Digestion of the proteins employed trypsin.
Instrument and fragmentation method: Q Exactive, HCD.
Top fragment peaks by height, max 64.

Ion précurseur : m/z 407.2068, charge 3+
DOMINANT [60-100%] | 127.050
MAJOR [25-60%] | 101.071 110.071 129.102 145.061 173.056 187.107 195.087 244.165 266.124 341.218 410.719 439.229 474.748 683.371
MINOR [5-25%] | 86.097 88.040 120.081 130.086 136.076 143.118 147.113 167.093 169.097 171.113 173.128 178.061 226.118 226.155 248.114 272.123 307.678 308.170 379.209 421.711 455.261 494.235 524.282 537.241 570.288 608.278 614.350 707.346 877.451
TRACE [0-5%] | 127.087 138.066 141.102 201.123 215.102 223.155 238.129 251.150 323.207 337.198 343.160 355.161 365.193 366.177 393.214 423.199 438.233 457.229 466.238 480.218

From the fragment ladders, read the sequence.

At charge 3+, a precursor m/z of 407.2068 gives a neutral mass of 1218.599 Da.

The y series goes from the C-terminus, and its starting value is water plus a proton (19.018):
y1 147.113: +128.095 = K
y2 244.165: +97.052 = P
y3 341.218: +97.053 = P
y4 455.261: +114.043 = N
y5 570.288: +115.027 = D
y6 683.371: +113.083 = L/I
y8 877.451: +194.080 = possibly G + H (order not shown)
Subtract the last y ion from the whole peptide (MH+): 342.15 = a stretch of undetermined residues

Starting from a proton (1.007), the b series reads from the N-terminus:
b2 173.056: +172.049 = possibly D + G (order not shown)
b3 272.123: +99.067 = V
b4 343.160: +71.037 = A
b6 537.241: +194.081 = possibly G + H (order not shown)

Together the steps give <gap 172.049>VA<gap 194.081>LDNPPK, with each open stretch written as its mass. L stands for leucine or isoleucine, which have the same mass.

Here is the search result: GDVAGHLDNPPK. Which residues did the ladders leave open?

Gap 172.049 -> GD (172.048)
Gap 194.081 -> GH (194.080)
Its calculated mass is 1218.599 Da, and the precursor gives 1218.599.

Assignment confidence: 99%
Fragment annotation:
86.097,imm(L/I)
88.040,imm(D)
110.071,imm(H)
129.102,y1-18
130.086,y1-17
145.061,a2
147.113,y1
167.093,int GH-28
171.113,y3(2+)
173.056,b2
187.107,int DV-28
195.087,int GH
215.102,int DV
223.155,int HL-28
226.155,y2-18
244.165,y2
251.150,int HL
266.124,int AGH
272.123,b3
308.170,int GHL
323.207,y3-18
341.218,y3
343.160,b4
365.193,int VAGH
366.177,int HLD
379.209,int AGHL
410.719,y7(2+)
423.199,int GHLD
438.233,y4-17
439.229,y8(2+)
455.261,y4
466.238,y9-17(2+)
474.748,y9(2+)
480.218,b10-17(2+)
524.282,y10(2+)
537.241,b6
570.288,y5
683.371,y6
877.451,y8